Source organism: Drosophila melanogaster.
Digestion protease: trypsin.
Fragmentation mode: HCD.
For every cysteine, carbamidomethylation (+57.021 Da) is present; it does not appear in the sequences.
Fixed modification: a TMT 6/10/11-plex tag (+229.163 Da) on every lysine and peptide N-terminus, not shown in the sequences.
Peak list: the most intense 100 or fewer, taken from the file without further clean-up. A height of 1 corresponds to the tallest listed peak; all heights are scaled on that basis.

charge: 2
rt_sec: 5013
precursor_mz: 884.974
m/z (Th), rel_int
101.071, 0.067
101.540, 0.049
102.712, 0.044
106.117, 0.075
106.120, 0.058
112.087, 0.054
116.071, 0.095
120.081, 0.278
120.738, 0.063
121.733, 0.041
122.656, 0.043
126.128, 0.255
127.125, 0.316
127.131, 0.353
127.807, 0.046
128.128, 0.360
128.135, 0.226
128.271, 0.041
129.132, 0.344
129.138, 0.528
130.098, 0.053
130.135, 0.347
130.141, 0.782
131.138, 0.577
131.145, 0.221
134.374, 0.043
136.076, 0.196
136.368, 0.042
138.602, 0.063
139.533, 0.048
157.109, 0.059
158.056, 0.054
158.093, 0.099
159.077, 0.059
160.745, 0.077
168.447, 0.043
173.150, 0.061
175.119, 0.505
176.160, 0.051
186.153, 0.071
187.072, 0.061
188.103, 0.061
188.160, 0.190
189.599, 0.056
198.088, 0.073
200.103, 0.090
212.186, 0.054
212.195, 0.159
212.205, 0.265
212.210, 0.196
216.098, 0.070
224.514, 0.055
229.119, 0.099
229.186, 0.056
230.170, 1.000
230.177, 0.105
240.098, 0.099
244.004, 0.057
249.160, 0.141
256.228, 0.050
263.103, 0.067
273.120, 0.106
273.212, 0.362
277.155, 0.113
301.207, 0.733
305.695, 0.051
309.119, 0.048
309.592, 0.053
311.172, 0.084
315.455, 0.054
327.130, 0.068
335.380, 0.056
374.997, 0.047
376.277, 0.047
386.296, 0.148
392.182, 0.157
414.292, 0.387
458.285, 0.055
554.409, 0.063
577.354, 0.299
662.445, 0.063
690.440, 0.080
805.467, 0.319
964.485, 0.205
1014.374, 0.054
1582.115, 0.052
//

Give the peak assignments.
immonium Q at 101.071, immonium R-NH3 at 112.087, immonium F at 120.081, tag reporter at 126.128, tag reporter at 127.125, tag reporter at 127.131, tag reporter at 128.128, tag reporter at 128.135, tag reporter at 129.132, tag reporter at 129.138, tag reporter at 130.135, tag reporter at 130.141, tag reporter at 131.138, tag reporter at 131.145, immonium Y at 136.076, y1-H2O at 157.109, y1-NH3 at 158.093, int DA-CO at 159.077, y1 at 175.119, int DA at 187.072, int QS-CO at 188.103, int QS-H2O at 198.088, int AQ at 200.103, int QS at 216.098, int LD at 229.119, tag ion at 230.170, int IY-CO at 249.160, int FD at 263.103, y2-NH3 at 273.120, a1 at 273.212, int IY at 277.155, b1 at 301.207, a2 at 386.296, int YLD at 392.182, b2 at 414.292, b3 at 577.354, a4 at 662.445, b4 at 690.440, b5 at 805.467, y8 at 964.485

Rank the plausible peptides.
AIYLDAQQSLFDR (confident, 99%)

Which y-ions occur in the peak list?
y1 and y8.

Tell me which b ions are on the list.
b1, b2, b3, b4 and b5.

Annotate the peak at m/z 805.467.
Peak at m/z 805.467, assigned b5: the first 5 residues (AIYLD), charge 1+.

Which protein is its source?
Deoxyhypusine hydroxylase (nero, Q9V9U4), residues 164 to 176.